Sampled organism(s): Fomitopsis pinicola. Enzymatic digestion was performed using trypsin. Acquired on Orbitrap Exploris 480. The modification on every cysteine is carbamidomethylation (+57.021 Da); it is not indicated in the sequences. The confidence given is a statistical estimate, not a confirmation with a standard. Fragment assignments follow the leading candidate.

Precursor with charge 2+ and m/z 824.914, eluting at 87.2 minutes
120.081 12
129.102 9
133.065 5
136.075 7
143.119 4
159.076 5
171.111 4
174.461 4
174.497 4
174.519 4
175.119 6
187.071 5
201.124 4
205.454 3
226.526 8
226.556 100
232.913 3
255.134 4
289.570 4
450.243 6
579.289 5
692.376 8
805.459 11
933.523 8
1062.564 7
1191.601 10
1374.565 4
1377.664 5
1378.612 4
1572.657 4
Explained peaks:
ion	m/z
y1+	175.12
y4+	450.24
y5+	579.29
y6+	692.38
y7+	805.46
y8+	933.52
y9+	1062.56
y10+	1191.60
y12+	1377.66
b2+	171.11
a2+	143.12
immonium F	120.08
Best match: GLTGEEEQLIEAFGR [confident]
Formula: C71H113N19O26
Monoisotopic mass: 1647.8104 Da
Bond coverage: 10 of 14
Neutral mass: 1647.813 Da
Order taken from the database: G1-L2, G4-E5, A12-G14